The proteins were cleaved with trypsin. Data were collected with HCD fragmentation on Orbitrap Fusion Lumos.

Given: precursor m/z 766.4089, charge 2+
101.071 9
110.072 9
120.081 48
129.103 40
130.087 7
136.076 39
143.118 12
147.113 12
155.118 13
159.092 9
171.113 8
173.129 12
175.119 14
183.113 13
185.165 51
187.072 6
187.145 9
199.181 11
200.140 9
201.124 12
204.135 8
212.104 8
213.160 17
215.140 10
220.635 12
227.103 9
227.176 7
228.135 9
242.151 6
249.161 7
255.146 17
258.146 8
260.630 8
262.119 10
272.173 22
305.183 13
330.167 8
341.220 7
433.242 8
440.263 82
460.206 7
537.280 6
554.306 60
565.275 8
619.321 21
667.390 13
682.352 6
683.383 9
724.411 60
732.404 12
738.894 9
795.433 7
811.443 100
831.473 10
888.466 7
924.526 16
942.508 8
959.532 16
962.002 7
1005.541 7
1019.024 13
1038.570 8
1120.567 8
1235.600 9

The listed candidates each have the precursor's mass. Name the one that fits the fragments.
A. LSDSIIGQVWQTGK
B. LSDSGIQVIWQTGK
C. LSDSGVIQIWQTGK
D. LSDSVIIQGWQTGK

B; LSDSGIQVIWQTGK. Matched b and y ion counts: 6 for A, 10 for B, 8 for C and 6 for D.

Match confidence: confident
Peak identities: 101.071 imm Q, 129.103 y1-H2O, 130.087 y1-NH3, 147.113 y1, 159.092 imm W, 173.129 a2, 183.113 b2-H2O, 201.124 b2, 204.135 y2, 305.183 y3, 433.242 y4, 460.206 b5, 619.321 y5, 732.404 y6, 831.473 y7, 942.508 y8-NH3, 959.532 y8